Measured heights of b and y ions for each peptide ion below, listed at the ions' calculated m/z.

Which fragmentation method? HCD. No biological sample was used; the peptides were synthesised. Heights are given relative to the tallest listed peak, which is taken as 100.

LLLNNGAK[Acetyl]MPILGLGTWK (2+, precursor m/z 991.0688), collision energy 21
147.1128	3	y(1)
227.1754	7	b(2)
333.1921	7	y(2)
340.2595	3	b(3)
454.3024	7	b(4)
491.2613	19	y(4)
568.3453	8	b(5)
604.3453	7	y(5)
661.3668	30	y(6)
696.4039	8	b(7)
764.4213	7	y(14)^2+
774.4509	22	y(7)
821.4427	27	y(15)^2+
866.5094	17	b(8)
877.9847	48	y(16)^2+
934.5268	6	y(17)^2+
984.5877	100	y(9)
997.5499	26	b(9)
1115.6282	56	y(10)
1207.6868	11	b(11)
1285.7336	35	y(11)
1320.7708	9	b(12)
1356.7708	8	y(12)
1377.7922	3	b(13)
1413.7922	22	y(13)
1490.8763	8	b(14)
1527.8352	13	y(14)
1835.0248	2	b(17)